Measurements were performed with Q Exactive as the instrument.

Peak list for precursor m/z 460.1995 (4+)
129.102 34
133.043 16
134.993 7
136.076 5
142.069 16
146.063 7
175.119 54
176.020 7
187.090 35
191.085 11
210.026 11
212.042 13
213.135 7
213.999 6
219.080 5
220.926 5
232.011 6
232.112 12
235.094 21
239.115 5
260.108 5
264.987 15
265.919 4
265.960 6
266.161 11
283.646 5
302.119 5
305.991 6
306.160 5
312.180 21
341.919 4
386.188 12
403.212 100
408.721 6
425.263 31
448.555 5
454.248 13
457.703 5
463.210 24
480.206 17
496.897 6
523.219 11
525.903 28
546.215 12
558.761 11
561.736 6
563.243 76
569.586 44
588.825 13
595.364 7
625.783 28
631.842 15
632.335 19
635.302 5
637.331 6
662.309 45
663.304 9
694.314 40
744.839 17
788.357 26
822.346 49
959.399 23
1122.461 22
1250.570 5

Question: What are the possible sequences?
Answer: {"MMSTHKYHC[Carbamidomethyl]VC[Carbamidomethyl]PMR": "almost certain"}

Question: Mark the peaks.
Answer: 133.043 [Imm-C(cam)]; 136.076 [Imm-Y]; 175.119 [y1]; 191.085 [internal MS-CO]; 219.080 [internal MS]; 232.112 [internal C[Carbamidomethyl]V-CO]; 235.094 [a2]; 239.115 [internal TH]; 260.108 [internal C[Carbamidomethyl]V]; 266.161 [internal HK]; 306.160 [y2]; 386.188 [y3-NH3]; 403.212 [y3]; 454.248 [internal STHK]; 463.210 [y10+++]; 480.206 [y7++]; 496.897 [y11+++]; 525.903 [y12+++]; 546.215 [y4-NH3]; 561.736 [y8++]; 563.243 [y4]; 569.586 [y13+++]; 625.783 [y9++]; 662.309 [y5]; 663.304 [y5 M+1]; 694.314 [y10++]; 744.839 [y11++]; 788.357 [y12++]; 822.346 [y6]; 959.399 [y7]; 1122.461 [y8]; 1250.570 [y9]

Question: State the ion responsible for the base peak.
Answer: Ion y3 is the peak at m/z 403.212: the last 3 residues (PMR), charge 1+.

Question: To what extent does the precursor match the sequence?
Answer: Expected m/z 460.2001; deviation -1.4 ppm.

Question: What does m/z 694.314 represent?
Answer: The signal at m/z 694.314 is annotated y10++: the last 10 residues (HKYHCVCPMR), charge 2+.

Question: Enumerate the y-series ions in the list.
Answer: y1, y2, y3, y4, y5, y6, y7, y8, y9, y10, y11, y12 and y13.